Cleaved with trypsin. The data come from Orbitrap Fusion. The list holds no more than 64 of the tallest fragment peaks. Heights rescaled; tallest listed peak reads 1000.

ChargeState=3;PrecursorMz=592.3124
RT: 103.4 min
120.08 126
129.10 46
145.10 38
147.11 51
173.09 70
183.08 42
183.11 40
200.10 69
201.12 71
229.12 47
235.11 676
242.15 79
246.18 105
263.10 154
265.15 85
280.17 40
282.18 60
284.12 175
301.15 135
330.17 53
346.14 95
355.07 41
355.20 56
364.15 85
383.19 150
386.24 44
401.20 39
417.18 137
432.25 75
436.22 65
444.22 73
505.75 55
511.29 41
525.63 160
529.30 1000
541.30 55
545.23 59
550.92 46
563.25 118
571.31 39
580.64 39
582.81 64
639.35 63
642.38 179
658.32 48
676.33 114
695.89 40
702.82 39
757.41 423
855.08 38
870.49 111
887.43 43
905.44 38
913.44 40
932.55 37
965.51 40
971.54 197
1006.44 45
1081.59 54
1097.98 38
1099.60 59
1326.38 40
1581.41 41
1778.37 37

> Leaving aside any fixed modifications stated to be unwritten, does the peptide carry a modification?
No, there is none to report.

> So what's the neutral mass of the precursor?
Applying (m/z − 1.00728) × 3 yields 1773.915 Da.

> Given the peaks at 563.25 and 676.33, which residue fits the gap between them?
It works out to 113.08, which fits leucine or isoleucine (L/I) (residue mass 113.08).

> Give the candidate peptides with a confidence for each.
{"DFTAQIQTLDIPGEVK": "99%"}

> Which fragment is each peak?
529.30 is y(5), 235.11 is a(2), 757.41 is y(7), 971.54 is y(9), 642.38 is y(6), 284.12 is int. PGE, 263.10 is b(2), 383.19 is int. DIPG, 417.18 is b(4)-H2O, 301.15 is int. TAQ, 120.08 is immonium F, 563.25 is b(5), 676.33 is b(6), 870.49 is y(8), 246.18 is y(2), 346.14 is b(3)-H2O, 364.15 is b(3), 265.15 is y(5)++, 242.15 is int. QI, 432.25 is y(4), 201.12 is int. LD-CO, 173.09 is int. TA, 200.10 is int. AQ, 1099.60 is y(10), 545.23 is b(5)-H2O, 541.30 is y(10)-H2O++, 1081.59 is y(10)-H2O, 330.17 is int. TLD, 147.11 is y(1), 658.32 is b(6)-H2O, 229.12 is int. LD, 129.10 is y(1)-H2O, 887.43 is b(8)-H2O, 511.29 is y(5)-H2O, 905.44 is b(8), 145.10 is int. TA-CO